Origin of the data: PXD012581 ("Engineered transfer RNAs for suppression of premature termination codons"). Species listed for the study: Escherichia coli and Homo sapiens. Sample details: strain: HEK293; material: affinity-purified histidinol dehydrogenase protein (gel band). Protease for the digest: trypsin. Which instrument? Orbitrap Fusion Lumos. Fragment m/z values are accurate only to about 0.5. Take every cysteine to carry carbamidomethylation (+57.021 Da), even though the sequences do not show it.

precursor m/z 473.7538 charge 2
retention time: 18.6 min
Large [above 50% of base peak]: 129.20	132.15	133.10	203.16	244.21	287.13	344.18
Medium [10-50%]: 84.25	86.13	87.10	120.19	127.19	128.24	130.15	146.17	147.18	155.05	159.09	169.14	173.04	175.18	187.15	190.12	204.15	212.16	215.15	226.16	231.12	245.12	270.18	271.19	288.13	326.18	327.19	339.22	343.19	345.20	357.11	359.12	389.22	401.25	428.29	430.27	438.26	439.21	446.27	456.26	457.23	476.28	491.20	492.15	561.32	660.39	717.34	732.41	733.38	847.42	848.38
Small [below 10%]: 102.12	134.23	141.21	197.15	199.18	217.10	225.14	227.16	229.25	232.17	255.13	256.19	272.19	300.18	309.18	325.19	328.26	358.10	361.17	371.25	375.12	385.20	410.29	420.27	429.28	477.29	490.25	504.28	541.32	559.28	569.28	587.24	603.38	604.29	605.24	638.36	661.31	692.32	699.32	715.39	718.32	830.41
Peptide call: VDKIFGPGN
Probability correct: 0.99
Formula: C43H67N11O13; Monoisotopic mass: 945.4920 Da; Precursor error: +1.1 ppm; Share of listed intensity explained: 33%; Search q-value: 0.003; Source protein: Histidinol dehydrogenase (hisD, Q8X8T3); Taxon: Escherichia coli; Measured neutral mass: 945.493 Da
Fragment assignments: y1 (133.10) | y2 (190.12) | y3 (287.13) | y4 (344.18) | y5 (491.20) | y7 (732.41) | y8 (847.42) | b2 (215.15) | b3 (343.19) | b4 (456.26) | b5 (603.38) | b6 (660.39) | y2-NH3 (173.04) | y6-NH3 (587.24) | y7-NH3 (715.39) | y8-NH3 (830.41) | b2-H2O (197.15) | b3-H2O (325.19) | b3-NH3 (326.18) | b4-H2O (438.26) | a2 (187.15) | imm L/I (86.13) | imm F (120.19) | b4 13C (457.23) | y5 13C (492.15) | b6 13C (661.31) | y8 13C (848.38)